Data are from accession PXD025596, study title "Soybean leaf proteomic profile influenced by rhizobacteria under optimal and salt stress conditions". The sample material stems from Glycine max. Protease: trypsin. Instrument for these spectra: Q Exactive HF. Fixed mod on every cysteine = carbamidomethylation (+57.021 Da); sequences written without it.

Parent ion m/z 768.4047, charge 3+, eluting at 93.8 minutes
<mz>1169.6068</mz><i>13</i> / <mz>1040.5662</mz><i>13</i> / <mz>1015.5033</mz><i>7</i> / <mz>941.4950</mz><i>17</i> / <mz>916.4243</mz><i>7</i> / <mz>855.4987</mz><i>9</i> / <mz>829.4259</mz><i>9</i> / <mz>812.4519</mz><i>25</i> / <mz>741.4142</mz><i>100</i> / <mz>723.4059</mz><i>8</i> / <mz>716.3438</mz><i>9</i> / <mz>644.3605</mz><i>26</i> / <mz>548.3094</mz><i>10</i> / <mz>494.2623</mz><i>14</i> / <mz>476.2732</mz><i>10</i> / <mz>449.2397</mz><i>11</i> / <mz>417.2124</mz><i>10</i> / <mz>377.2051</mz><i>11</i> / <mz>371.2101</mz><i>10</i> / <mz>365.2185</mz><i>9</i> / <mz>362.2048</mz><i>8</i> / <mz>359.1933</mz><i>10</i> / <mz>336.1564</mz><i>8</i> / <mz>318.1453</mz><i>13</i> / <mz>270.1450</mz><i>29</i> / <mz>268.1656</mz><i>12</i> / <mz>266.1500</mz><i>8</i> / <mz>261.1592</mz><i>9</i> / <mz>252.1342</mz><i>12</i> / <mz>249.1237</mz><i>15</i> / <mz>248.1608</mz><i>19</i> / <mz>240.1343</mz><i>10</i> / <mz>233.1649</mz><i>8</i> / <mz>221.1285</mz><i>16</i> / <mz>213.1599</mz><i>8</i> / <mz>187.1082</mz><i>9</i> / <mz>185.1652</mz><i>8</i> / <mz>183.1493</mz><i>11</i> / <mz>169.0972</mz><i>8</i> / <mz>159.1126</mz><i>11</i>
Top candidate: VSTFIVTEEKEVEAPPAVETK, probability 99%
Molecular formula: C103H167N23O36 | Precursor error: -0.9 ppm | Cleavages seen: 11 of 20 | From protein: Developmentally-regulated plasma membrane polypeptide (LOC100499895, C6SXW7) | Position in protein: 126-146 | Species: Glycine max | Measured neutral mass: 2302.192 Da | Order not fixed by the main ion series: V1-S2, T3-I5, V6-K10, P16-A17, T20-K21
Fragment ions: 159.11: a2 | 169.10: b2-H2O | 185.17: int IV-CO | 187.11: b2 | 213.16: int IV | 221.13: int TF-CO | 233.16: int FI-CO | 248.16: y2 | 249.12: int TF | 261.16: int FI | 266.15: int APP | 268.17: int PAV | 270.15: b3-H2O | 318.15: int STF-H2O | 336.16: int STF | 359.19: y3-H2O | 362.20: y7-H2O^2 | 365.22: int PPAV | 371.21: y7^2 | 377.21: y3 | 417.21: b4-H2O | 449.24: int STFI | 476.27: y4 | 494.26: int PPAVE | 548.31: b5 | 644.36: y6 | 723.41: y7-H2O | 741.41: y7 | 812.45: y8 | 941.50: y9 | 1040.57: y10 | 1169.61: y11